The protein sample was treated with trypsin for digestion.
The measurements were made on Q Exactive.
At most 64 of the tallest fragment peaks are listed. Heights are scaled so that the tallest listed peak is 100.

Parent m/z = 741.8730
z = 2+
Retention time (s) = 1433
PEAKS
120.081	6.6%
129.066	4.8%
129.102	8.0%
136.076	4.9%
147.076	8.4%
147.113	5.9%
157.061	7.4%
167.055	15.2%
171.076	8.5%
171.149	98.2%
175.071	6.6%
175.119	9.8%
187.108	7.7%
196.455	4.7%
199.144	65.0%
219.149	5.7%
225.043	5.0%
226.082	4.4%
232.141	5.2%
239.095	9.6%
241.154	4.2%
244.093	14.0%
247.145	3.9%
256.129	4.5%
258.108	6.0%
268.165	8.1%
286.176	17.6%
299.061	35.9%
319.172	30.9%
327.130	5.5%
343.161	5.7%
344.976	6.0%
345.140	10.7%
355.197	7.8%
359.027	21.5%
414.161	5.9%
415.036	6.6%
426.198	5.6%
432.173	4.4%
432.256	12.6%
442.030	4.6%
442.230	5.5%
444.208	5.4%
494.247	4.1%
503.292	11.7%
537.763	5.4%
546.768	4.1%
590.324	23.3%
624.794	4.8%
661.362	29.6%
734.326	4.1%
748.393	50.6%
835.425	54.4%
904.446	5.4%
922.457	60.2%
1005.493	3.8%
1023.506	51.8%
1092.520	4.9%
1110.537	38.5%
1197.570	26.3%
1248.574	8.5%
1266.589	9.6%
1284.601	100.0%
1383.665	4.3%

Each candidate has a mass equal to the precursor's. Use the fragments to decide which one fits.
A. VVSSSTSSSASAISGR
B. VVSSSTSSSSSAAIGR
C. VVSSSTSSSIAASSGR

(A)
Matched b and y ions per candidate: 17 for A, 13 for B and 14 for C.

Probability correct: 99%
Marked peaks: {"y14": 1284.601, "a2": 171.149, "b2": 199.144, "y10": 922.457, "y9": 835.425, "y11": 1023.506, "y8": 748.393, "y12": 1110.537, "y3": 319.172, "y7": 661.362, "y13": 1197.570, "y6": 590.324, "b3": 286.176, "y4": 432.256, "y5": 503.292, "y1": 175.119, "y14-H2O": 1266.589, "int(SS-CO)": 147.076, "b3-H2O": 268.165, "b4-H2O": 355.197, "int(VS)": 187.108, "int(SS-H2O)": 157.061, "int(SS)": 175.071, "b5-H2O": 442.230, "y10-H2O": 904.446, "y2": 232.141, "y12-H2O": 1092.520, "y15": 1383.665, "y12-H2O++": 546.768, "y11-H2O": 1005.493}